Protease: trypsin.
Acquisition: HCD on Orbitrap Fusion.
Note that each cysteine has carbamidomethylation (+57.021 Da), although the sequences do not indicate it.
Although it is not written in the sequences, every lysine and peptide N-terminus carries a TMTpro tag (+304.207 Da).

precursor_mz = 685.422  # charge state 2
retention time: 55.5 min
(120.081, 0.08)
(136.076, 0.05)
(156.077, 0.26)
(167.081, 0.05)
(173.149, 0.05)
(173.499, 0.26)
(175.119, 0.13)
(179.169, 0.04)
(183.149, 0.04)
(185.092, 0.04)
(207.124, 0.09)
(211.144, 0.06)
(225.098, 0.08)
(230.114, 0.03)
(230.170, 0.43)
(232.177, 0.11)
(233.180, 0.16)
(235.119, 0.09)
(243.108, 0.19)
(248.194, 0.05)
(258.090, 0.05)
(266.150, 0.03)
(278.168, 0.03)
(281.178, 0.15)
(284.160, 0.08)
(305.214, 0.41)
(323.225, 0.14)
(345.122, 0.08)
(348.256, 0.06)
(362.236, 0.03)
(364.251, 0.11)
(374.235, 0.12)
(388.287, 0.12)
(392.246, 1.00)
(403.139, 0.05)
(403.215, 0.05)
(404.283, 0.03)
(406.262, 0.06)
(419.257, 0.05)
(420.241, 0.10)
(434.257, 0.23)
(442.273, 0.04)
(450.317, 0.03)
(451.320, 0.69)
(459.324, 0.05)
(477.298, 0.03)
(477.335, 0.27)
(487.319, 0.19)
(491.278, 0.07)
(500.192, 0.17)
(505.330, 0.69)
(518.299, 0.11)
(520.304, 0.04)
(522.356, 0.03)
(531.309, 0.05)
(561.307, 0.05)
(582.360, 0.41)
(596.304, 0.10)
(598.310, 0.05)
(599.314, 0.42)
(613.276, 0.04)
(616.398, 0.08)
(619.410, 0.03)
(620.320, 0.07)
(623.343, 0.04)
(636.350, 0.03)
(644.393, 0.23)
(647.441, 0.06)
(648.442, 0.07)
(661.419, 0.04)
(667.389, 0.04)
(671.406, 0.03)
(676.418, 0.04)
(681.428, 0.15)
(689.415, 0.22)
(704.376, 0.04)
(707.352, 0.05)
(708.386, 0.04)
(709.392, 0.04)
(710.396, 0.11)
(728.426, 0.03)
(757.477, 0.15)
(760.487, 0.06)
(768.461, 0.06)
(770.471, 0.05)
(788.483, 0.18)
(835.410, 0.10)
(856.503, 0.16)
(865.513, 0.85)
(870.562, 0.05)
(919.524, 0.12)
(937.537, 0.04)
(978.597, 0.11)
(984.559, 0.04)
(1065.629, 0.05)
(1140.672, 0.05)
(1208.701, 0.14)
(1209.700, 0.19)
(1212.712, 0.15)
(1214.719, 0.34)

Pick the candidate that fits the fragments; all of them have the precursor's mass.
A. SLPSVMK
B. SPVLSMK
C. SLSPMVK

Answer: A
Match counts for b and y ions: 11 for A, 6 for B and 8 for C.

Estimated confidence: 99%
Fragment annotation:
- int(PSV-H2O), 266.150
- int(PSV), 284.160
- tag ion, 305.214
- a1, 364.251
- b1, 392.246
- y1, 451.320
- a2, 477.335
- b2-H2O, 487.319
- b2, 505.330
- y2, 582.360
- a4, 661.419
- b4-H2O, 671.406
- precursor-H2O++, 676.418
- y3, 681.428
- b4, 689.415
- a5, 760.487
- y4, 768.461
- b5-H2O, 770.471
- b5, 788.483
- y5, 865.513
- b6, 919.524
- y6, 978.597